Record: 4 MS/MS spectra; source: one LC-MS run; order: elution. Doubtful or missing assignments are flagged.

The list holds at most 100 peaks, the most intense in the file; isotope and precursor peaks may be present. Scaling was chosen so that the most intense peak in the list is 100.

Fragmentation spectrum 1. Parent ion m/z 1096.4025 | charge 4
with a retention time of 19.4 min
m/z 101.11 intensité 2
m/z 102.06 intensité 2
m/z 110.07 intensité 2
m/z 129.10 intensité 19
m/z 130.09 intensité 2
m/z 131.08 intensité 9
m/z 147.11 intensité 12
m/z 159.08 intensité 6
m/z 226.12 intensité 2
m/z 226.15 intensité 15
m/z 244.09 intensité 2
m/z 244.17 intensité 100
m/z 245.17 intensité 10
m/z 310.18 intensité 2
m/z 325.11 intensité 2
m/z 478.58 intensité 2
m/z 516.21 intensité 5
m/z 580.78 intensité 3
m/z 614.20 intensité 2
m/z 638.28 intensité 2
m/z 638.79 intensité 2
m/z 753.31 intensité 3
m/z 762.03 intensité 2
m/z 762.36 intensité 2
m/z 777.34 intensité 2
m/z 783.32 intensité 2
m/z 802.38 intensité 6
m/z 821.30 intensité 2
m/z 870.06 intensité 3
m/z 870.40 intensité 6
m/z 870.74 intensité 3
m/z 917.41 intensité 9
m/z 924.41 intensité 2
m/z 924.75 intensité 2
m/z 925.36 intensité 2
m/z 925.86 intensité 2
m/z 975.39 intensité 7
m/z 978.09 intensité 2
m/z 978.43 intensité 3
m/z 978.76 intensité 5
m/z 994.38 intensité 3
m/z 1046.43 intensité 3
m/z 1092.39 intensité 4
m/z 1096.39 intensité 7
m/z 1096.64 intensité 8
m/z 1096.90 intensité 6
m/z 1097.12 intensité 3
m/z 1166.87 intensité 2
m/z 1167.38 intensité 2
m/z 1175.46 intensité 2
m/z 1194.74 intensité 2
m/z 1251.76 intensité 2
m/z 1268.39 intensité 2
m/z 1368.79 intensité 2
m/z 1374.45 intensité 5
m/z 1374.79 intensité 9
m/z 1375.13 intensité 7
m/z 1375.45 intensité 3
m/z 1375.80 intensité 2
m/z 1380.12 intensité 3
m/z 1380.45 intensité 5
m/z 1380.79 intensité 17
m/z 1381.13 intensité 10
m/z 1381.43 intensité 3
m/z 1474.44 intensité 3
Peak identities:
* 147.11 = y1 +K
* 244.17 = y2 +P
* 802.38 = y7
* 917.41 = y8 +D
* 580.78 = y10²⁺ +DK
* 638.28 = y11²⁺ +D
* 753.31 = y13²⁺ +DD
* 925.36 = y17²⁺
* 159.08 = b2 +SA
* 516.21 = b5 +NNE
* 975.39 = b9
* 1046.43 = b10 +A
* 1175.46 = b11 +E
* 1380.12 = b38³⁺
* 129.10 = y1-H2O
* 130.09 = y1-NH3
* 226.15 = y2-H2O
* 614.20 = b6-NH3
* 131.08 = a2
* 244.09 = int NE
* 101.11 = imm(K)
* 102.06 = imm(E)
* 110.07 = imm(H)
* 245.17 = y2 iso1
* 638.79 = y11²⁺ iso1
* 925.86 = y17²⁺ iso1
* 1380.45 = b38³⁺ iso1
* 1380.79 = b38³⁺ iso2
* 1381.13 = b38³⁺ iso3
Leading candidate: SANNEDKSEAEGNDDDDDDDDEHGDGDDDDDKDLNESDPK via the M+1 peak
P(correct): 80%
Also possible: SANNEDKSEAEGN(+0.98)DDDDDDDDEHGDGDDDDDKDLNESDPK 5%
Either deamidation, or the instrument picked a heavier isotope.

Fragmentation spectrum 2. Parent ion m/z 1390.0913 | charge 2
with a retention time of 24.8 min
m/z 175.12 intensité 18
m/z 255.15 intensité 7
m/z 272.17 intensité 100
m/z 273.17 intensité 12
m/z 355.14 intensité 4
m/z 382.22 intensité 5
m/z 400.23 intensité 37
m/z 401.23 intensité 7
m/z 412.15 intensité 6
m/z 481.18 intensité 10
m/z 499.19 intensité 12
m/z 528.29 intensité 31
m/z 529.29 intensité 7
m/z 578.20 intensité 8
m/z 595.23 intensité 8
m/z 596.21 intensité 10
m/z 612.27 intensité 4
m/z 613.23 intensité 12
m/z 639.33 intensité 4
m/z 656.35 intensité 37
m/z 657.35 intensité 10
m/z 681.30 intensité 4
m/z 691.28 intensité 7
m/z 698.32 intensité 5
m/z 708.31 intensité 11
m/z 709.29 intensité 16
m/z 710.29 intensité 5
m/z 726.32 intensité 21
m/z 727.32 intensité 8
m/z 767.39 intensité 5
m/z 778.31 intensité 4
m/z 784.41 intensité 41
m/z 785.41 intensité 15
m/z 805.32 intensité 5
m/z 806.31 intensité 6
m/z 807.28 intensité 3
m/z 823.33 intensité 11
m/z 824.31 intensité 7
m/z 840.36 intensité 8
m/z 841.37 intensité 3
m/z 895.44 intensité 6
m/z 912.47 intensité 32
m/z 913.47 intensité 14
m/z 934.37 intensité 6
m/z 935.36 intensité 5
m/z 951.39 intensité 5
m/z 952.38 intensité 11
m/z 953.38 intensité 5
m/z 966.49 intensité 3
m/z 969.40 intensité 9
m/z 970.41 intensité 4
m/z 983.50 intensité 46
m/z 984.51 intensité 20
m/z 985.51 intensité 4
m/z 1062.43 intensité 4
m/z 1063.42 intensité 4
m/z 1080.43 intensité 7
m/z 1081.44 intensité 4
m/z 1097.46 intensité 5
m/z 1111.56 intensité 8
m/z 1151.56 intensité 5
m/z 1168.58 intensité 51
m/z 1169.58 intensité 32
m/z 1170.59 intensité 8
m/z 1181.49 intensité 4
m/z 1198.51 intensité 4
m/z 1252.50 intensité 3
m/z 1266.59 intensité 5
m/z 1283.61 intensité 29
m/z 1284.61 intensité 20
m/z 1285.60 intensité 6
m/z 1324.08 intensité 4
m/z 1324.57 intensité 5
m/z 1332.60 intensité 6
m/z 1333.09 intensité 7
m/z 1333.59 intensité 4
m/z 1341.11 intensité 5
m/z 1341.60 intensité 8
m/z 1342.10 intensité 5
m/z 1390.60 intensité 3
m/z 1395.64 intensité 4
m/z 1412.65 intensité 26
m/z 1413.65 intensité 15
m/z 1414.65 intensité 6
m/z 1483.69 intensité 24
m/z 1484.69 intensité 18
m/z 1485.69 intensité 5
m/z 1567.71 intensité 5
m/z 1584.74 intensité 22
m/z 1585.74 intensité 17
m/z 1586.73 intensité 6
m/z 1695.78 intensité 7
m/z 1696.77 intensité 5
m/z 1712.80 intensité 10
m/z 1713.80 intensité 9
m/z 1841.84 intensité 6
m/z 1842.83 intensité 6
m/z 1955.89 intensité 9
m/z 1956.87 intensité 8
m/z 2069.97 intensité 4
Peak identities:
* 175.12 = y1 +R
* 272.17 = y2 +P
* 400.23 = y3 +Q
* 528.29 = y4 +Q
* 656.35 = y5 +Q
* 784.41 = y6 +Q
* 912.47 = y7 +Q
* 983.50 = y8 +A
* 1111.56 = y9 +Q
* 1168.58 = y10 +G
* 1283.61 = y11 +D
* 1412.65 = y12 +E
* 1483.69 = y13 +A
* 1584.74 = y14 +T
* 1712.80 = y15 +Q
* 1841.84 = y16 +E
* 1955.89 = y17 +N
* 255.15 = y2-NH3
* 382.22 = y3-H2O
* 639.33 = y5-NH3
* 895.44 = y7-NH3
* 1151.56 = y10-NH3
* 1266.59 = y11-NH3
* 1395.64 = y12-NH3
* 1567.71 = y14-NH3
* 1695.78 = y15-NH3
* 355.14 = b6-H2O
* 412.15 = b7-H2O
* 499.19 = b8-H3PO4
* 613.23 = b9-H3PO4
* 726.32 = b10-H3PO4
* 840.36 = b11-H3PO4
* 969.40 = b12-H3PO4
* 1097.46 = b13-H3PO4
* 1198.51 = b14-H3PO4
* 1341.11 = prec-H3PO4²⁺
* 273.17 = y2 iso1
* 401.23 = y3 iso1
* 529.29 = y4 iso1
* 657.35 = y5 iso1
* 727.32 = b10-H3PO4 iso1
* 785.41 = y6 iso1
* 841.37 = b11-H3PO4 iso1
* 913.47 = y7 iso1
* 970.41 = b12-H3PO4 iso1
* 984.51 = y8 iso1
* 985.51 = y8 iso2
* 1169.58 = y10 iso1
* 1170.59 = y10 iso2
* 1284.61 = y11 iso1
* 1285.60 = y11 iso2
* 1413.65 = y12 iso1
* 1414.65 = y12 iso2
* 1484.69 = y13 iso1
* 1485.69 = y13 iso2
* 1585.74 = y14 iso1
* 1586.73 = y14 iso2
* 1696.77 = y15-NH3 iso1
* 1713.80 = y15 iso1
* 1842.83 = y16 iso1
Leading candidate: GGGGGSGS(+79.97)NLNEQTAEDGQAQQQQQPR
P(correct): 50%
Also possible: GGGGGS(+79.97)GSNLNEQTAEDGQAQQQQQPR 45%
The doubt is over which residue is modified.

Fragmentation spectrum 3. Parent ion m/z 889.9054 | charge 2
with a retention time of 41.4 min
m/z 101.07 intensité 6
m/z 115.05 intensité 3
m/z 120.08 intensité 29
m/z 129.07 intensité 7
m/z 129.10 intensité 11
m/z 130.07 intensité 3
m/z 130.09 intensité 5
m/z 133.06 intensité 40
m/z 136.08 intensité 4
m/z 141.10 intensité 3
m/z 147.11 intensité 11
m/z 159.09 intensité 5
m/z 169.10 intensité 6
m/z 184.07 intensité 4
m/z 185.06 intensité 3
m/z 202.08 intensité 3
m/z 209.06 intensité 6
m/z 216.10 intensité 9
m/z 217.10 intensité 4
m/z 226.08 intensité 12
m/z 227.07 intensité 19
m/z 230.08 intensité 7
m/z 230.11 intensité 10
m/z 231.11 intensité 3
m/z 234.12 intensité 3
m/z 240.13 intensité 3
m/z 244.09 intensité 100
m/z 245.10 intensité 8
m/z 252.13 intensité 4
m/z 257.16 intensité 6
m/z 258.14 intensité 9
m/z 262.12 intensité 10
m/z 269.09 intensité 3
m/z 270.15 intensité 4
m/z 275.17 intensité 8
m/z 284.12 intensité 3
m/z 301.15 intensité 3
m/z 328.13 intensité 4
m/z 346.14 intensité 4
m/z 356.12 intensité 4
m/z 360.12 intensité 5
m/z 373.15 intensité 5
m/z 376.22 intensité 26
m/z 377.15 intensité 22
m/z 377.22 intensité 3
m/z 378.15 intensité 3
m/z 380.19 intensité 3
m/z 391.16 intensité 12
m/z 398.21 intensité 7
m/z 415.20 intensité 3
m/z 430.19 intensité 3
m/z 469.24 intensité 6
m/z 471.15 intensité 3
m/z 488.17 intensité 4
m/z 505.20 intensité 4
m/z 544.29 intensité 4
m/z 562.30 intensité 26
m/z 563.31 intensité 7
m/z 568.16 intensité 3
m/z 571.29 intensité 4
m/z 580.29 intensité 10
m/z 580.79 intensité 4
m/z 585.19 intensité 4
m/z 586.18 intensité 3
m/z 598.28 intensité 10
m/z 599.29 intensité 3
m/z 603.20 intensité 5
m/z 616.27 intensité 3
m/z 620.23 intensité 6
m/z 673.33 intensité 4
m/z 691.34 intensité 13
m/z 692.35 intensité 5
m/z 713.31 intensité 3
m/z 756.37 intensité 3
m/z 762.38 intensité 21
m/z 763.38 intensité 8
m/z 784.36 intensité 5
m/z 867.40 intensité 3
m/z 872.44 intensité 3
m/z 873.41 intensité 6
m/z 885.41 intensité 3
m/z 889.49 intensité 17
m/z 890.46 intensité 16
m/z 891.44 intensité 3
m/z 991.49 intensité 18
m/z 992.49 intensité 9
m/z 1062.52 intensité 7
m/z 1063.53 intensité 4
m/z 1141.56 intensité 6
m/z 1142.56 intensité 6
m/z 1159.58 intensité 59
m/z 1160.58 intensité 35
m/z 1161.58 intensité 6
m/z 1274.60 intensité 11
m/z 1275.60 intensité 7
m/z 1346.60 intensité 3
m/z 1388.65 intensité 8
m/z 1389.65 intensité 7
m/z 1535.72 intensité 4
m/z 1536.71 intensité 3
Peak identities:
* 147.11 = y1 +K
* 275.17 = y2 +Q
* 376.22 = y3 +T
* 562.30 = y4 +W
* 691.34 = y5 +E
* 762.38 = y6 +A
* 991.49 = y8 +TQ
* 1062.52 = y9 +A
* 1159.58 = y10 +P
* 580.29 = y10²⁺
* 1274.60 = y11 +D
* 1388.65 = y12 +N
* 1535.72 = y13 +F
* 244.09 = b2 +N(+0.98)Q
* 391.16 = b3 +F
* 505.20 = b4 +N
* 620.23 = b5 +D
* 129.10 = y1-H2O
* 130.09 = y1-NH3
* 257.16 = y2-H2O
* 258.14 = y2-NH3
* 544.29 = y4-H2O
* 673.33 = y5-H2O
* 873.41 = y7-NH3
* 1141.56 = y10-H2O
* 571.29 = y10-H2O²⁺
* 226.08 = b2-H2O
* 227.07 = b2-NH3
* 373.15 = b3-H2O
* 603.20 = b5-NH3
* 216.10 = a2
* 141.10 = int PA-CO
* 169.10 = int PA
* 202.08 = int ND-CO
* 230.08 = int ND
* 230.11 = int TQ
* 234.12 = int FN-CO
* 252.13 = int PAT-H2O
* 262.12 = int FN
* 270.15 = int PAT
* 284.12 = int DPA
* 301.15 = int ATQ
* 377.15 = int FND
* 430.19 = int TQAE
* 469.24 = int PATQA
* 598.28 = int PATQAE
* 101.07 = imm(Q)
* 120.08 = imm(F)
* 159.09 = imm(W)
* 231.11 = int TQ iso1
* 245.10 = b2 iso1
* 378.15 = int FND iso1
* 563.31 = y4 iso1
* 580.79 = y10²⁺ iso1
* 599.29 = int PATQAE iso1
* 692.35 = y5 iso1
* 763.38 = y6 iso1
* 992.49 = y8 iso1
* 1063.53 = y9 iso1
* 1142.56 = y10-H2O iso1
* 1160.58 = y10 iso1
* 1161.58 = y10 iso2
* 1275.60 = y11 iso1
* 1389.65 = y12 iso1
* 1536.71 = y13 iso1
Leading candidate: N(+0.98)QFNDPATQAEWTQK
P(correct): 85%
Also possible: NQ(+0.98)FNDPATQAEWTQK 15%
The doubt is over which residue is modified.
Calculated monoisotopic mass: 1777.7907 Da
Stretches of unproven order: N1-Q2, T8-Q9

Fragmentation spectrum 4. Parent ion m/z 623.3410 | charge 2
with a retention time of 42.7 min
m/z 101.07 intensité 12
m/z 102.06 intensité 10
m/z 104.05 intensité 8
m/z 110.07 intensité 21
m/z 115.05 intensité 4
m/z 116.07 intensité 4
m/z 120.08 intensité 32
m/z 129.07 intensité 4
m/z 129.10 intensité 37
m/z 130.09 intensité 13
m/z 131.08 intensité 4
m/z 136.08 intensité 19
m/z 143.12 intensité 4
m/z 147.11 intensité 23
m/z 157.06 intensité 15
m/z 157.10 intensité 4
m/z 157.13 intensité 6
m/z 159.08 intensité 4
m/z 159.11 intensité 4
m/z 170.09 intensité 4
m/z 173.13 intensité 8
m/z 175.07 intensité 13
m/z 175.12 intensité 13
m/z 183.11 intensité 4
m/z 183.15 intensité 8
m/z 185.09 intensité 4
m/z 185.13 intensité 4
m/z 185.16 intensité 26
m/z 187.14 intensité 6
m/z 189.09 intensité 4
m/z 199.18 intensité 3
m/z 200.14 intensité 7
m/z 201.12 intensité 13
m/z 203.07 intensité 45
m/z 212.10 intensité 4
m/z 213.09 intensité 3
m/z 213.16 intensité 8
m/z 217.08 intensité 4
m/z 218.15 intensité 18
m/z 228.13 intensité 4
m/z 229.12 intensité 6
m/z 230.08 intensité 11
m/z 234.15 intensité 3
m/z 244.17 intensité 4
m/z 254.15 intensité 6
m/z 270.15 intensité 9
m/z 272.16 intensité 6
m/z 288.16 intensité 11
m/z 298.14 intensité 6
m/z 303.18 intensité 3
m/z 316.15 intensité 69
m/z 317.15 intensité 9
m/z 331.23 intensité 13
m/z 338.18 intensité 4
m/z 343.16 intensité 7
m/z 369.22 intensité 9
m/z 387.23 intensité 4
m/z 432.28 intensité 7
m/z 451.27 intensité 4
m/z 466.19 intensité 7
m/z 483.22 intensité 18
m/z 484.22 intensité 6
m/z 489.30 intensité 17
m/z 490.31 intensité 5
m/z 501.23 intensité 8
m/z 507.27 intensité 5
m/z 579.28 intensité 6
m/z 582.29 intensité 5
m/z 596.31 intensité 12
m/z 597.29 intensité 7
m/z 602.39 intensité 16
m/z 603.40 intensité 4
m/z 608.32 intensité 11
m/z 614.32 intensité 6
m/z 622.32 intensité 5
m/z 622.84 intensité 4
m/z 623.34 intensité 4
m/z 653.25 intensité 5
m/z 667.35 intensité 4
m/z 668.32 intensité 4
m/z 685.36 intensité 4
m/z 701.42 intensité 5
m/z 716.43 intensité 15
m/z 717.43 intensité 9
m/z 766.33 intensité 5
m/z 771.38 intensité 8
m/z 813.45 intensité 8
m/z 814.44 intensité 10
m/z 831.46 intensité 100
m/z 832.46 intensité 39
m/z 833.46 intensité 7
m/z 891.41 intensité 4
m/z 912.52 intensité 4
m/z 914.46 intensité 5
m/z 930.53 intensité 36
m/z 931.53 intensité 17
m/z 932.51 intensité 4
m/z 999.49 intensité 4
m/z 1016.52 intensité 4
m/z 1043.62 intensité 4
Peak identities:
* 147.11 = y1 +K
* 218.15 = y2 +A
* 331.23 = y3 +I
* 432.28 = y4 +T
* 489.30 = y5 +G
* 602.39 = y6 +L
* 716.43 = y7 +N
* 831.46 = y8 +N(+0.98)
* 930.53 = y9 +V
* 1043.62 = y10 +L
* 203.07 = b2 +SD
* 316.15 = b3 +L
* 129.10 = y1-H2O
* 130.09 = y1-NH3
* 200.14 = y2-H2O
* 201.12 = y2-NH3
* 813.45 = y8-H2O
* 814.44 = y8-NH3
* 912.52 = y9-H2O
* 298.14 = b3-H2O
* 175.07 = a2
* 288.16 = a3
* 623.34 = prec²⁺
* 131.08 = int GT-CO
* 157.13 = int IA-CO
* 159.08 = int GT
* 185.13 = int IA
* 185.16 = int LV-CO
* 213.16 = int LV
* 228.13 = int NL
* 229.12 = int DL
* 230.08 = int N(+0.98)N
* 254.15 = int LGT-H2O
* 272.16 = int LGT
* 343.16 = int N(+0.98)NL
* 317.15 = b3 iso1
* 490.31 = y5 iso1
* 603.40 = y6 iso1
* 717.43 = y7 iso1
* 832.46 = y8 iso1
* 833.46 = y8 iso2
* 931.53 = y9 iso1
Leading candidate: SDLVN(+0.98)NLGTIAK
P(correct): 98%
Also possible: none
Calculated monoisotopic mass: 1244.6612 Da
Stretches of unproven order: S1-D2

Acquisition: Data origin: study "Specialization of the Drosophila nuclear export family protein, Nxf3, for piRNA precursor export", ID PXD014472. Material from Drosophila melanogaster was analysed. Ovaries from about 100 w1118 flies lysed in RIPA buffer, Nxf3 immunoprecipitated with an antibody on protein A/G magnetic beads, trypsin-digested on beads, analysed on a Q Exactive HF and searched with SequestHT in Proteome Discoverer 2.2. Digestion protease: trypsin. How were the spectra acquired? On Q Exactive HF, using HCD.